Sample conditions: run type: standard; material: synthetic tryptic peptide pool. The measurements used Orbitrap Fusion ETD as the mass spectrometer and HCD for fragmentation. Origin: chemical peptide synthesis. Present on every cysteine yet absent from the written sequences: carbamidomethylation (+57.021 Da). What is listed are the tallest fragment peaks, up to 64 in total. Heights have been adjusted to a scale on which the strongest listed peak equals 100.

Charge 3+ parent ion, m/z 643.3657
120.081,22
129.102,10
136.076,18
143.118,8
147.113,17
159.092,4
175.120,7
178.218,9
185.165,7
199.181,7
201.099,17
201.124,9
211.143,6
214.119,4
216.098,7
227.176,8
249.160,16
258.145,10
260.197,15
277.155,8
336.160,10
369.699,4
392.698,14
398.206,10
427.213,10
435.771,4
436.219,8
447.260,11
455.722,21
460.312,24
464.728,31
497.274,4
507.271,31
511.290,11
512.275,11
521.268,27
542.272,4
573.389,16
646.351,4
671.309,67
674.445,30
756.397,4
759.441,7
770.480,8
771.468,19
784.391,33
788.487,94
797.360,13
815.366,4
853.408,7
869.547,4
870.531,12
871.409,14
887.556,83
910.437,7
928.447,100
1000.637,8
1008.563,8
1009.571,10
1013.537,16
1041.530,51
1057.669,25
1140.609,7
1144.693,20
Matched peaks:
129.102	y1-H2O
147.113	y1
199.181	int(IL-CO)
201.124	int(LS)
214.119	int(VN)
216.098	int(NT)
227.176	int(IL)
258.145	int(LSG)
260.197	y2
336.160	b6^2
392.698	b7^2
427.213	b8-H2O^2
435.771	y8-NH3^2
436.219	b8^2
455.722	b9-H2O^2
460.312	y4
464.728	b9^2
521.268	b10^2
542.272	b5
573.389	y5
671.309	b6
674.445	y6
756.397	a7
770.480	y7-H2O
771.468	y7-NH3
784.391	b7
788.487	y7
853.408	b8-H2O
869.547	y8-H2O
870.531	y8-NH3
887.556	y8
910.437	b9-H2O
928.447	b9
1000.637	y9
1013.537	a10
1041.530	b10
1057.669	y10
1140.609	b11
1144.693	y11
Suggested sequence: PRNSSELSGLVNTISILK (confidence 99%)
Mods: none | Elemental formula: C83H146N24O28 | Theoretical neutral mass: 1927.0738 Da | Precursor mass error: +0.7 ppm | Backbone bonds with an ion: 12 of 17 | Precursor neutral mass: 1927.075 Da | Residues the ladder does not order: P1-S5, S15-I16